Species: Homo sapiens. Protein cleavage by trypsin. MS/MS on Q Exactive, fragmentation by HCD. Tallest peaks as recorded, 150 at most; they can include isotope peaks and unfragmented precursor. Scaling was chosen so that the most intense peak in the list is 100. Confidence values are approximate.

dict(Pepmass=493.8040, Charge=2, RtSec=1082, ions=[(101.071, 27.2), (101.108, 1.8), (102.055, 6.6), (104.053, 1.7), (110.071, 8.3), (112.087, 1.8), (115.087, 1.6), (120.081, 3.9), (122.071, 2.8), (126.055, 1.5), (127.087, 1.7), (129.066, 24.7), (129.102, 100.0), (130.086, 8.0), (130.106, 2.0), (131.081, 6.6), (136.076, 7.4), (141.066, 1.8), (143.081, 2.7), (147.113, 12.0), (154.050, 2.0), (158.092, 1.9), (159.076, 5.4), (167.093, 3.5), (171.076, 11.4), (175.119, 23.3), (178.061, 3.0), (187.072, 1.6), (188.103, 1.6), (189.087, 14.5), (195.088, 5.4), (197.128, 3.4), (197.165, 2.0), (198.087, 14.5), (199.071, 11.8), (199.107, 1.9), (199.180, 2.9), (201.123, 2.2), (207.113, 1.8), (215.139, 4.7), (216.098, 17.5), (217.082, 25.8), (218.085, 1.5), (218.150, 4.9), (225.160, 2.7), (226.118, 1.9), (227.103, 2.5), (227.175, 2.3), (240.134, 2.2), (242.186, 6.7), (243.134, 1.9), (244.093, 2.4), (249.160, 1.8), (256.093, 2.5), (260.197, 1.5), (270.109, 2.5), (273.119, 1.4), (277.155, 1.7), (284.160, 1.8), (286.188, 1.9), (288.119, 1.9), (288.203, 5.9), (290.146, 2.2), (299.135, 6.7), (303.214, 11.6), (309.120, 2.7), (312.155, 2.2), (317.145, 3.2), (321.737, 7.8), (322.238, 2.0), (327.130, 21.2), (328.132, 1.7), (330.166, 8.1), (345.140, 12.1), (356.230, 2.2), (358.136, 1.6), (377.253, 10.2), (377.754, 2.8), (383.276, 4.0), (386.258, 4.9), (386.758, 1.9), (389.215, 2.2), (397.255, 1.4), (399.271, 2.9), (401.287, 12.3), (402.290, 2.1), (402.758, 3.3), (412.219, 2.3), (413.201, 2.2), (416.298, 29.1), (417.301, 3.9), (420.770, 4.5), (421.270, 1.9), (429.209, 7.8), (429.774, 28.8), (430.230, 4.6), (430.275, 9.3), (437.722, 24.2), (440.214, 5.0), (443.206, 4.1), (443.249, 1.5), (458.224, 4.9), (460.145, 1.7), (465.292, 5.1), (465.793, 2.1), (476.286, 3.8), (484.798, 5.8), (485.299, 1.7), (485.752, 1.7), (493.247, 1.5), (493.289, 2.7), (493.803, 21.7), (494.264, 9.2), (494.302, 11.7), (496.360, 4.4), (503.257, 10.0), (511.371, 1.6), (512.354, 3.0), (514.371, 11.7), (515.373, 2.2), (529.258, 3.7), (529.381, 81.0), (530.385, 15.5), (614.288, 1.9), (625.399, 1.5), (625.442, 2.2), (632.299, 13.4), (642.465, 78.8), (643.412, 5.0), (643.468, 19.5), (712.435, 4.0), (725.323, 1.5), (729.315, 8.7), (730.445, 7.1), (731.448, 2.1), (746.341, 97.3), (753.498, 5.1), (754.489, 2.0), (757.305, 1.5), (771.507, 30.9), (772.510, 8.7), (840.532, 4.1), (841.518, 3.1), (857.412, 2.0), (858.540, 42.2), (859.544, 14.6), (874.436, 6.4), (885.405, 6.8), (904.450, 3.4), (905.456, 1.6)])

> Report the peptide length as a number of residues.
9 amino acid residues.

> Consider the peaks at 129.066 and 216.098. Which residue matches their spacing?
The spacing of 87.032 matches serine (S), whose residue mass is 87.032.

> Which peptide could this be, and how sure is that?
GASEIILRK
Conf.: confident
Lower-ranked matches: n/a

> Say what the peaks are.
147.11 y1, 303.21 y2, 416.30 y3, 529.38 y4, 642.47 y5, 321.74 y5^2, 771.51 y6, 386.26 y6^2, 858.54 y7, 429.77 y7^2, 465.29 y8^2, 129.07 b2, 216.10 b3, 345.14 b4, 458.22 b5, 129.10 y1-H2O, 130.09 y1-NH3, 286.19 y2-NH3, 399.27 y3-NH3, 511.37 y4-H2O, 512.35 y4-NH3, 625.44 y5-NH3, 753.50 y6-H2O, 377.25 y6-H2O^2, 840.53 y7-H2O, 841.52 y7-NH3, 420.77 y7-H2O^2, 198.09 b3-H2O, 327.13 b4-H2O, 440.21 b5-H2O, 101.07 a2, 188.10 a3, 317.15 a4, 430.23 a5, 484.80 precursor-H2O^2, 493.80 precursor^2, 131.08 internal AS-CO, 141.07 internal AS-H2O, 159.08 internal AS, 189.09 internal SE-CO, 199.07 internal SE-H2O, 199.18 internal II-CO, 215.14 internal EI-CO, 217.08 internal SE, 227.18 internal II, 243.13 internal EI, 270.11 internal ASE-H2O, 288.12 internal ASE, 312.16 internal SEI-H2O, 330.17 internal SEI, 383.28 internal ILR, 443.25 internal SEII, 496.36 internal IILR, 101.11 K immonium, 102.06 E immonium, 112.09 R-NH3 immonium, 130.11 y1-H2O+i, 218.09 internal SE+i, 322.24 y5^2+i, 328.13 b4-H2O+i, 377.75 y6-H2O^2+i, 386.76 y6^2+i, 417.30 y3+i, 421.27 y7-H2O^2+i, 430.28 y7^2+i, 465.79 y8^2+i, 485.30 precursor-H2O^2+i, 494.30 precursor^2+i, 530.39 y4+i, 643.47 y5+i, 772.51 y6+i, 859.54 y7+i

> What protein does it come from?
Plasma membrane calcium-transporting ATPase 4 (ATP2B4, P23634), residues 592 to 600.

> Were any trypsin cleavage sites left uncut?
The sequence shows 1: after R8.